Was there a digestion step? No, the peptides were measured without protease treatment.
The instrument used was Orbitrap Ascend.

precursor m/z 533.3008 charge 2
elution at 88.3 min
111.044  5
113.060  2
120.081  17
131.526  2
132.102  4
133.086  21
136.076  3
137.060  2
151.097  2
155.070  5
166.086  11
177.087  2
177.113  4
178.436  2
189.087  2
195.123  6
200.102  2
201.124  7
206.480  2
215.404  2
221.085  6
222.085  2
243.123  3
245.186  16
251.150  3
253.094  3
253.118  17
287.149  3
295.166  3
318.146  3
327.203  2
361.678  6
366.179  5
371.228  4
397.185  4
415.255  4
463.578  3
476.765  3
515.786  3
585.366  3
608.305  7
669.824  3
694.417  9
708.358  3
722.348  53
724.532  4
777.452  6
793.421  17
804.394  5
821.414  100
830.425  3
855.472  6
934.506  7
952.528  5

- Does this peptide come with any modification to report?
  No reportable modification.

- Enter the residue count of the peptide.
  The peptide has 9 residues.

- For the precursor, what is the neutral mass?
  Multiplying (m/z − 1.00728) by 2 gives a neutral mass of 1064.587 Da.

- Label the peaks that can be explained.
  132.102 [y1]; 245.186 [y2]; 476.765 [y8++]; 251.150 [b2]; 366.179 [b3]; 608.305 [b5]; 722.348 [b6]; 361.678 [b6++]; 821.414 [b7]; 934.506 [b8]; 804.394 [b7-NH3]; 793.421 [a7]; 253.094 [internal HD]; 327.203 [internal NVL]

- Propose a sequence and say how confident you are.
  IHDIENVLL
Estimated probability: 99%
Runners-up: nothing close

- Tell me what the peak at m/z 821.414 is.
  The m/z 821.414 peak is b7, meaning the first 7 residues (IHDIENV), charge 1+.

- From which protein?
  Calcitonin gene-related peptide type 1 receptor (CALCRL, Q16602), residues 446 to 454.

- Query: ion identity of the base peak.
  The m/z 821.414 peak is b7, meaning the first 7 residues (IHDIENV), charge 1+.